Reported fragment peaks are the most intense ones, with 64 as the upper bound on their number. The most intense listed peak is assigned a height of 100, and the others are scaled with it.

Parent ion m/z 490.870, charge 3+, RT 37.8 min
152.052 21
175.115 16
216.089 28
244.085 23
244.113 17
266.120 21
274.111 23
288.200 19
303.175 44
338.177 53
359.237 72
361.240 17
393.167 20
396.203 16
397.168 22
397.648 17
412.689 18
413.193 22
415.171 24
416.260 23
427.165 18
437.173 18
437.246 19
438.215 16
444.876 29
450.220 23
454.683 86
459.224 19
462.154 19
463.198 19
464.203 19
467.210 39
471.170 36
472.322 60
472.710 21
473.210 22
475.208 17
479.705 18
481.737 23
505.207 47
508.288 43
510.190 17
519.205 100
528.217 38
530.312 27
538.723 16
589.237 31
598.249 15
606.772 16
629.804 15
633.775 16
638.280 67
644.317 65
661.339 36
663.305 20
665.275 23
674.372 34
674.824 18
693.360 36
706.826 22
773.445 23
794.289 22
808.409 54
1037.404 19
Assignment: HQFDHQDEWTQ, almost certain
Molecular formula: C64H83N19O22; Theoretical neutral mass: 1469.5960 Da; Share of listed intensity explained: 20%; Bond coverage: 7 of 10; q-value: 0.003; Organism: Pseudomonas phage; Observed mass: 1469.588 Da; Specificity: one end was not made by the enzyme
Fragment annotation:
* 266.120 = b2
* 397.168 = b6²⁺
* 413.193 = b3
* 454.683 = b7²⁺
* 463.198 = y7-H2O²⁺
* 510.190 = b8-H2O²⁺
* 519.205 = b8²⁺
* 528.217 = b4
* 665.275 = b5
* 1037.404 = b8

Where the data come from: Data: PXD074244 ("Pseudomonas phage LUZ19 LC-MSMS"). Sample: Pseudomonas phage LUZ19. Proteolysis was carried out with trypsin. Instrument of acquisition: impact II.